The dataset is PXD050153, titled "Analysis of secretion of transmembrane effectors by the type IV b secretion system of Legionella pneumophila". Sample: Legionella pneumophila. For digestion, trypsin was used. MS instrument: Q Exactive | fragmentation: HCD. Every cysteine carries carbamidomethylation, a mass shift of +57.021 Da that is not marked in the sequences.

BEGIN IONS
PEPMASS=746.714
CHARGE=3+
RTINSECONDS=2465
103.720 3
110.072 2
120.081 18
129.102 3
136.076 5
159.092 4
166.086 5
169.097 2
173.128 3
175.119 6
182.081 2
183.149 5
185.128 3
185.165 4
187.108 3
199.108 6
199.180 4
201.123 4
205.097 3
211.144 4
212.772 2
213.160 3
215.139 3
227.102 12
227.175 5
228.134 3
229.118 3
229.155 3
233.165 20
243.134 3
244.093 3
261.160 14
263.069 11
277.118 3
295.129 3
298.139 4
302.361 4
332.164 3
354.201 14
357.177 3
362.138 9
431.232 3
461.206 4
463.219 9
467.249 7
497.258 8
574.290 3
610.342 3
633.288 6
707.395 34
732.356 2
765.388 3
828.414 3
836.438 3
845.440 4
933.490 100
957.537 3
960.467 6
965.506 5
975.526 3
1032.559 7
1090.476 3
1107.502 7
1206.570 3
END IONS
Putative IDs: {"IFENELVDM(+15.99)VVPEPLGGAHR": "99%"}
Calculated mass: 2237.1151 Da; Explained intensity: 77%; Bond coverage: 12 of 19; Protein: Acetyl-coenzyme A carboxylase carboxyl transferase subunit alpha (accA, Q5ZXE6); Organism: Legionella pneumophila; Measured neutral mass: 2237.120 Da; Order not shown by the fragments: I1-F2, E3-E5, L6-V7, G16-H19
Peak annotations:
imm(H) 110.072
imm(F) 120.081
y1 175.119
int PL-CO 183.149
int LV-CO 185.165
int PE-CO 199.108
int PL 211.144
int LV 213.160
int EL-CO 215.139
int PE 227.102
int LGG 228.134
a2 233.165
int EL 243.134
int EN 244.093
b2 261.160
int DM(+15.99) 263.069
int FE 277.118
y7^2 354.201
int NEL 357.177
int VDM(+15.99) 362.138
int VDM(+15.99)V 461.206
y9^2 467.249
y5 497.258
y6 610.342
b5 633.288
y7 707.395
b7-NH3 828.414
y8 836.438
b7 845.440
y9 933.490
b8 960.467
y10 1032.559
b9-NH3 1090.476
b9 1107.502
b10 1206.570